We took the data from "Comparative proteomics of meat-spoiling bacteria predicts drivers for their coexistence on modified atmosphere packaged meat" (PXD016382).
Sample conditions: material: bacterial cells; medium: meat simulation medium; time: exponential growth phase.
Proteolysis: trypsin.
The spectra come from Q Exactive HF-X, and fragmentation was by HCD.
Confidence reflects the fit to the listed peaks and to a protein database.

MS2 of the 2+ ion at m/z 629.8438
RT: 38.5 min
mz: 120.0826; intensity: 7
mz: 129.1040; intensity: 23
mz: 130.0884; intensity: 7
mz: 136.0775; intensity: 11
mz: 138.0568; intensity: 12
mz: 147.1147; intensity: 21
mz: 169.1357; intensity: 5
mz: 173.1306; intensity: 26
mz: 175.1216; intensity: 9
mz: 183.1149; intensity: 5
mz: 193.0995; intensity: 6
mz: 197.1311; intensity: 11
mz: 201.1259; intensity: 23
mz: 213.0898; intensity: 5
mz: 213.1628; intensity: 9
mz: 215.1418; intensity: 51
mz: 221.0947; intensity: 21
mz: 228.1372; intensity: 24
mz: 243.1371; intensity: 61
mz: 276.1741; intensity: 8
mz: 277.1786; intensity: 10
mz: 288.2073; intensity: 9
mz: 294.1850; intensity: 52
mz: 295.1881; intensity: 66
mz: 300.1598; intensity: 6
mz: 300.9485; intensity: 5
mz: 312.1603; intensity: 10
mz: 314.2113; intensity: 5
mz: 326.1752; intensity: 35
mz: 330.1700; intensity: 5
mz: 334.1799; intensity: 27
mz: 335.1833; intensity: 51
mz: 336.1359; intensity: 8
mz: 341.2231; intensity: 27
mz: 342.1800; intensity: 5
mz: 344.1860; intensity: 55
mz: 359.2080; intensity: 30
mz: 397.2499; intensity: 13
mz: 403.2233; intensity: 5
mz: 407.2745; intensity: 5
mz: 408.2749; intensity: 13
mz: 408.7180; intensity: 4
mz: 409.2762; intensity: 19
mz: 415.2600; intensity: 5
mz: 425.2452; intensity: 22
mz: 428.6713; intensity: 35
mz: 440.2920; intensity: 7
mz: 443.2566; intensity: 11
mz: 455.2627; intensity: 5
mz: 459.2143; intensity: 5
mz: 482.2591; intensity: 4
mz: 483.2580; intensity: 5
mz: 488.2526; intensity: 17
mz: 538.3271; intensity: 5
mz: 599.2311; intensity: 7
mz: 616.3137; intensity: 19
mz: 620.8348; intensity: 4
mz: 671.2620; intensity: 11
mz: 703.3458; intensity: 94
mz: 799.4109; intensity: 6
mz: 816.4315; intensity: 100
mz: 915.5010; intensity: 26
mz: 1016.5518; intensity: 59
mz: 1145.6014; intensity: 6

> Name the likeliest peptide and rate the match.
LETVLSQEPSR
Conf.: high, 99%

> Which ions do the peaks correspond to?
y1 +R (175.1216); y3 +PS (359.2080); y4 +E (488.2526); y5 +Q (616.3137); y6 +S (703.3458); y7 +L (816.4315); y7++ (408.7180); y8 +V (915.5010); y9 +T (1016.5518); y10 +E (1145.6014); b2 +LE (243.1371); b3 +T (344.1860); b4 +V (443.2566); y3-NH3 (342.1800); y7-NH3 (799.4109); b3-H2O (326.1752); b4-H2O (425.2452); b5-H2O (538.3271); a2 (215.1418); a4 (415.2600); prec-H2O++ (620.8348); int. TV-CO (173.1306); int. TV-H2O (183.1149); int. TV (201.1259); int. VL (213.1628); int. ETV-H2O (312.1603); int. TVL (314.2113); int. ETV (330.1700)

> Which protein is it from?
Phosphonate ABC transporter permease protein phnE1 (TC 3.A.1.9.1) (C122C_0271, A0ABP2B9S2, Leuconostoc gasicomitatum), residues 5 to 15 (not unique: other genes encoding it, 1).

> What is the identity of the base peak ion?
m/z 816.4315 is labelled y7, which refers to the last 7 residues (LSQEPSR), charge 1+.

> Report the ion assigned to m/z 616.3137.
m/z 616.3137 corresponds to y5, i.e. the last 5 residues (QEPSR), charge 1+.